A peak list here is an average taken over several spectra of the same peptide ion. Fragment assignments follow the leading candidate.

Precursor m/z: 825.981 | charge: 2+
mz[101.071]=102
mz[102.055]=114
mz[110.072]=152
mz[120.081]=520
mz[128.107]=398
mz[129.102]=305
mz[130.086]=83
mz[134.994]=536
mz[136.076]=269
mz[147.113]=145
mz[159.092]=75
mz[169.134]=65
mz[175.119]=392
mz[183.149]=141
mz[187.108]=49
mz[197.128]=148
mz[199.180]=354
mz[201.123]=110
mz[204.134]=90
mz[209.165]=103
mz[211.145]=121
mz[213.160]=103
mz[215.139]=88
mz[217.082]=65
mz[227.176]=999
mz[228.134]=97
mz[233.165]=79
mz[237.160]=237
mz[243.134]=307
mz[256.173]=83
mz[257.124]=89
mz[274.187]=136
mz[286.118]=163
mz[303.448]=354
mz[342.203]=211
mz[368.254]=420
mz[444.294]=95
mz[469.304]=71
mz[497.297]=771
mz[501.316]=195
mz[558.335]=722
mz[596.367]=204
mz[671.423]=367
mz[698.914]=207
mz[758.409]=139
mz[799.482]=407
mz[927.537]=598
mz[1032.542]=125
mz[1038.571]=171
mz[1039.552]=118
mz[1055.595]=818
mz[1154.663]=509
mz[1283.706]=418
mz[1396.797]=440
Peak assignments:
175.119,y1
274.187,y2
444.294,y4
501.316,y5
558.335,y6
671.423,y7
799.482,y8
927.537,y9
1055.595,y10
1154.663,y11
1283.706,y12
1396.797,y13
368.254,b3
497.297,b4
596.367,b5
256.173,y2-H2O
1038.571,y10-NH3
237.160,b2-H2O
128.107,a1
227.176,a2
469.304,a4
213.160,internal-VL
215.139,internal-LE-CO
228.134,internal-VQ
243.134,internal-LE
257.124,internal-QQ
342.203,internal-VLE
101.071,Q immonium
102.055,E immonium
Shortlist:
#1 [Acetyl]-LVLEVQQQLGGGIVR, probability 99%
Modified residues: acetylation on the N-terminus
Backbone bonds with an ion: 12 of 14
Protein: ATP synthase subunit beta (atpD, P0ABB4)
Species: Escherichia coli

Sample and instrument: organism=Escherichia coli. Fragmentation | HCD.